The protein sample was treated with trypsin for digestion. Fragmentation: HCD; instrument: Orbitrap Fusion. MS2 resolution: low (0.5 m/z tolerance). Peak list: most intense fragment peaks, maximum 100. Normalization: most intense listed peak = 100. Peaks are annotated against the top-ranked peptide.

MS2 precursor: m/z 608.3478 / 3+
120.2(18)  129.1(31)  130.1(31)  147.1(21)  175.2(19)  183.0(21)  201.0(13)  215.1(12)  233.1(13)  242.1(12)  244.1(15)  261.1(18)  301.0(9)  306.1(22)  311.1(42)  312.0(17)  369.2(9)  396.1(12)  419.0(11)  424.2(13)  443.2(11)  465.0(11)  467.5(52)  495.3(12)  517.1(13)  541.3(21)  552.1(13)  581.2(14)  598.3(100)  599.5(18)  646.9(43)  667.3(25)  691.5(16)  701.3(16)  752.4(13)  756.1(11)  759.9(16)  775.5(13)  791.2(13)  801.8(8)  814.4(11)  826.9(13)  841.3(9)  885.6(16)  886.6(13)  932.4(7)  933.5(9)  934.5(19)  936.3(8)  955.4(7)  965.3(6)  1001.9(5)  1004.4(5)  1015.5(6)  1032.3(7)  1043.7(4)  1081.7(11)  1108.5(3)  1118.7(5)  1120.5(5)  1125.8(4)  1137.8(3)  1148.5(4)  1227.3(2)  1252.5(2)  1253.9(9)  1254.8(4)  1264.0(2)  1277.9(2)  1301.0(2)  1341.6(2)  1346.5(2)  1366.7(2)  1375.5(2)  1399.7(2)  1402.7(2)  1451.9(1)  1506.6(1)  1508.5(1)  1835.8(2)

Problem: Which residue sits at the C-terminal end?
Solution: Lysine, i.e. K.

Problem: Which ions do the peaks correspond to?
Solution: 147.1 is y1, 517.1 is y4, 701.3 is y6, 814.4 is y7, 885.6 is y8, 443.2 is y8²⁺, 1081.7 is y10, 541.3 is y10²⁺, 1253.9 is y12, 691.5 is y13²⁺, 201.0 is b2, 129.1 is y1-H2O, 130.1 is y1-NH3, 242.1 is y2-H2O, 183.0 is b2-H2O, 311.1 is b3-H2O, 424.2 is b4-H2O, 552.1 is b5-H2O, 301.0 is a3, 1254.8 is y12+i

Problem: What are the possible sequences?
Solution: EAQIQGDPVALAIKELK (prob. 99%)

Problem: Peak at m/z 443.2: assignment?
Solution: m/z 443.2 = y8²⁺; the last 8 residues (ALAIKELK), charge 2+.